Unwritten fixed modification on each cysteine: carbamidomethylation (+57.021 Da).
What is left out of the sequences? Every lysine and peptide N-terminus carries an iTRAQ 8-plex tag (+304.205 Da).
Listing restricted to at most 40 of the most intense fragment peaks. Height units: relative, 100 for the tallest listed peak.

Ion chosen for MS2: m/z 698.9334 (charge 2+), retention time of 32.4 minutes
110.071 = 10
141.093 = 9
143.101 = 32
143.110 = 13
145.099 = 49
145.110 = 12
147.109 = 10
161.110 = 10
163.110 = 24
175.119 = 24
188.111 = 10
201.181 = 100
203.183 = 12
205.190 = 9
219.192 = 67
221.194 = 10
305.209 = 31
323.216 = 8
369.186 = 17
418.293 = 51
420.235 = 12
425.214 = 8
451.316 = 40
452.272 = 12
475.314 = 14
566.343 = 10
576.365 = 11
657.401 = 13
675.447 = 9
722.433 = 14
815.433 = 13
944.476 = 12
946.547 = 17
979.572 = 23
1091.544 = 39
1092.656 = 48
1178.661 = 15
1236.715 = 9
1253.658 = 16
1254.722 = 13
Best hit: LGTVGVDK 0.99
Calculated monoisotopic mass: 1395.8547 Da
Precursor mass error: -1.7 ppm
Explained intensity: 24%
Source protein: Eukaryotic translation initiation factor 3 subunit F (C7M84_002488, A0A423TQV7)
Position in protein: 36-43
Peptide ends: one end was not made by the enzyme
Annotated peaks: [(305.21, "cleaved tag"), (418.29, "b_1"), (451.32, "y_1"), (475.31, "b_2"), (566.34, "y_2"), (576.37, "b_3"), (722.43, "y_4"), (946.55, "b_7"), (979.57, "y_7")]

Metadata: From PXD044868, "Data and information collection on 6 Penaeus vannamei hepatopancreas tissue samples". Sample source (organism): Penaeus vannamei. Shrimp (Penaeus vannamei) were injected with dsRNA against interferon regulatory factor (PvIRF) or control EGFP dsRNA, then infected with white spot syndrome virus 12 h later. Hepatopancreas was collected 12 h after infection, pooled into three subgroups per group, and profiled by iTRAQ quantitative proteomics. The sample was digested using trypsin. Instrument: Q Exactive HF.